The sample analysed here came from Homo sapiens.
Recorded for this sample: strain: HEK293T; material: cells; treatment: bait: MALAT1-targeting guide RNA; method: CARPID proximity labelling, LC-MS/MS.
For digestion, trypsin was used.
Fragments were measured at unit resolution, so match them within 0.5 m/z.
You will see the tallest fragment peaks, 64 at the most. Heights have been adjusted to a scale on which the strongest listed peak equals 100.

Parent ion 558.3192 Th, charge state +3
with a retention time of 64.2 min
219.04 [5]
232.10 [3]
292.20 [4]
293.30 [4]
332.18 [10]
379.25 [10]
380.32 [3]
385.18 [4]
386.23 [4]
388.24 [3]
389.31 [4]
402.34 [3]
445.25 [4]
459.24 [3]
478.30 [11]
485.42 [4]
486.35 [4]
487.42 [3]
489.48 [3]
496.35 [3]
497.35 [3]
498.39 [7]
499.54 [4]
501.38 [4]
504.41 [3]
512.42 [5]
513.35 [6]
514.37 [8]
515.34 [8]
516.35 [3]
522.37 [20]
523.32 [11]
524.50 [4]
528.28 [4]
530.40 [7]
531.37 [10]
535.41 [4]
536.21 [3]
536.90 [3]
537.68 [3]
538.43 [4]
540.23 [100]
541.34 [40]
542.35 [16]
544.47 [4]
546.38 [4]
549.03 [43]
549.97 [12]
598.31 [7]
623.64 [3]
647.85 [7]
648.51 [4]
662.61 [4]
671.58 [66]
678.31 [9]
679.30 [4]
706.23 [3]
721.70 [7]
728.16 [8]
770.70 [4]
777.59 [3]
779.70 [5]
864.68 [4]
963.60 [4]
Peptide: AFIPLPSAVVQ[Deamidated]AVFGR, probability 0.98
PTMs: deamidation on Q11; Molecular formula: C80H125N19O20; Calculated mass: 1671.9348 Da; Matched intensity: 28%; Cleavages seen: 6 of 15; From protein: Epimerase family protein SDR39U1 (SDR39U1, Q9NRG7); Species: Homo sapiens; Neutral mass: 1671.936 Da; Stretches of unproven order: A1-F2, P4-V10, Q11-A12, G15-R16
Marked peaks:
671.58 → y13 2+
478.30 → y4
531.37 → y5-H2O
332.18 → b3
379.25 → y3
678.31 → y6
728.16 → y14 2+
514.37 → a5
647.85 → b13 2+
598.31 → b12 2+
219.04 → b2
679.30 → y6 isotope
232.10 → y2
380.32 → y3 isotope